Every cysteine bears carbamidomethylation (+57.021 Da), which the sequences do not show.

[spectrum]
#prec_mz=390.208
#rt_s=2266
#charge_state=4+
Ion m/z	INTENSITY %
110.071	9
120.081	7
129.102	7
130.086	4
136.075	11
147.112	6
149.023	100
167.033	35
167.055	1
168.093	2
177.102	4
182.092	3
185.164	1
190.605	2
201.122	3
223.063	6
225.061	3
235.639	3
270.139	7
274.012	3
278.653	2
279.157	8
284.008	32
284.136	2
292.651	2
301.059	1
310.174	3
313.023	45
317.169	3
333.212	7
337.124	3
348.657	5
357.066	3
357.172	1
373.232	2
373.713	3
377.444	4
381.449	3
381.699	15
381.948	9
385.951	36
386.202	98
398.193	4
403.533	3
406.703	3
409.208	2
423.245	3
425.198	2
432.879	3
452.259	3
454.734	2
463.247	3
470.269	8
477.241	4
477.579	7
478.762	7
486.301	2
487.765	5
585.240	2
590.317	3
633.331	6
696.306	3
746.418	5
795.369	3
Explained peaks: 147.11 -> y1, 333.21 -> y3, 470.27 -> y4, 235.64 -> y4++, 633.33 -> y5, 317.17 -> y5++, 746.42 -> y6, 373.71 -> y6++, 423.25 -> y7++, 487.77 -> y8++, 477.24 -> y12+++, 190.61 -> b3++, 292.65 -> b5++, 357.17 -> b6++, 406.70 -> b7++, 463.25 -> b8++, 409.21 -> b10+++, 129.10 -> y1-H2O, 130.09 -> y1-NH3, 452.26 -> y4-H2O, 478.76 -> y8-H2O++, 182.09 -> b3-NH3++, 284.14 -> b5-NH3++, 696.31 -> b6-NH3, 348.66 -> b6-NH3++, 795.37 -> b7-NH3, 398.19 -> b7-NH3++, 454.73 -> b8-NH3++, 385.95 -> precursor-NH3++++, 110.07 -> immonium H, 120.08 -> immonium F, 136.08 -> immonium Y, 477.58 -> y12+++ iso1
Rank 1: KNHGFEVLYHSVK - very strong
Elemental formula: C72H108N20O19 | Source protein: F-BAR domain only protein 1 (FCHO1, O14526) | Residues: 12-24 | Species: Homo sapiens | Precursor neutral mass: 1556.803 Da | Order taken from the database: N2-H3, G4-F5, S11-V12

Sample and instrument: The sample analysed here came from Homo sapiens. Fragmentation was carried out by HCD.